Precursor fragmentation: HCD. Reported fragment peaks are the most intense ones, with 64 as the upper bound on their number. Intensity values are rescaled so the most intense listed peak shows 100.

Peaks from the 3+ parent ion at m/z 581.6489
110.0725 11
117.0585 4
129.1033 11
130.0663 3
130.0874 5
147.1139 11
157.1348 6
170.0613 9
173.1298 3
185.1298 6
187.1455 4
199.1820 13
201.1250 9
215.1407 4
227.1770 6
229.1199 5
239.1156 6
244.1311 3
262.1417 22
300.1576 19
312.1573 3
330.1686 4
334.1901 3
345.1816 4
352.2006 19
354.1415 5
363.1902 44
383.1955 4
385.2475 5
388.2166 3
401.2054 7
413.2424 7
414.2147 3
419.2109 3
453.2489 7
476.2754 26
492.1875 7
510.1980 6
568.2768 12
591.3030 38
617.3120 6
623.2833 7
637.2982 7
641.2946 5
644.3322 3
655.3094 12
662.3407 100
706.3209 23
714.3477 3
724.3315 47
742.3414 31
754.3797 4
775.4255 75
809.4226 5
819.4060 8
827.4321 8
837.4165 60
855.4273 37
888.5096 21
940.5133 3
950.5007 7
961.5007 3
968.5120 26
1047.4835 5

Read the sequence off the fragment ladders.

The 3+ precursor ion, m/z 581.6489, has neutral mass 1741.925 Da.

y series from the C-terminal end, starting value H2O + H+ (19.018):
y1 147.1139: +128.0961 = K
y2 262.1417: +115.0278 = D
y3 363.1902: +101.0485 = T
y4 476.2754: +113.0852 = L/I
y5 591.3030: +115.0276 = D
y6 662.3407: +71.0377 = A
y7 775.4255: +113.0848 = L/I
y8 888.5096: +113.0841 = L/I
Subtracting the last y ion from MH+: 854.42 = an open gap

b series | from N-terminus | start H+ (1.007):
b2 215.1407: +214.1334 = a gap that fits L/I + T (order open)
b3 352.2006: +137.0599 = H
b4 453.2489: +101.0483 = T
b5 568.2768: +115.0279 = D
b6 655.3094: +87.0326 = S
b7 742.3414: +87.0320 = S
b8 855.4273: +113.0859 = L/I
b9 968.5120: +113.0847 = L/I

Putting the steps together: [214.1334 Da]HTDSSLLLADLTDK. This is not a full sequence. Leu and Ile weigh the same, so both are written L.

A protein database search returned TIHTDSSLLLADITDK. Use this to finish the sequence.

- TI: calculated 214.132, observed 214.1334
The peptide's calculated mass is 1741.910 Da.

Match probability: 99%
Labelled peaks:
* 147.1139 = y1
* 262.1417 = y2
* 363.1902 = y3
* 476.2754 = y4
* 591.3030 = y5
* 662.3407 = y6
* 775.4255 = y7
* 388.2166 = y7(2+)
* 888.5096 = y8
* 215.1407 = b2
* 352.2006 = b3
* 453.2489 = b4
* 568.2768 = b5
* 655.3094 = b6
* 742.3414 = b7
* 855.4273 = b8
* 968.5120 = b9
* 129.1033 = y1-H2O
* 130.0874 = y1-NH3
* 244.1311 = y2-H2O
* 345.1816 = y3-H2O
* 644.3322 = y6-H2O
* 334.1901 = b3-H2O
* 637.2982 = b6-H2O
* 724.3315 = b7-H2O
* 837.4165 = b8-H2O
* 419.2109 = b8-H2O(2+)
* 950.5007 = b9-H2O
* 187.1455 = a2
* 714.3477 = a7
* 827.4321 = a8
* 940.5133 = a9
* 157.1348 = int LA-CO
* 173.1298 = int SL-CO
* 185.1298 = int LA
* 199.1820 = int LL-CO
* 201.1250 = int SL
* 227.1770 = int LL
* 229.1199 = int DI
* 239.1156 = int HT
* 300.1576 = int LAD
* 312.1573 = int DIT-H2O
* 330.1686 = int DIT
* 354.1415 = int HTD
* 401.2054 = int ADIT
* 413.2424 = int LLAD
* 110.0725 = imm H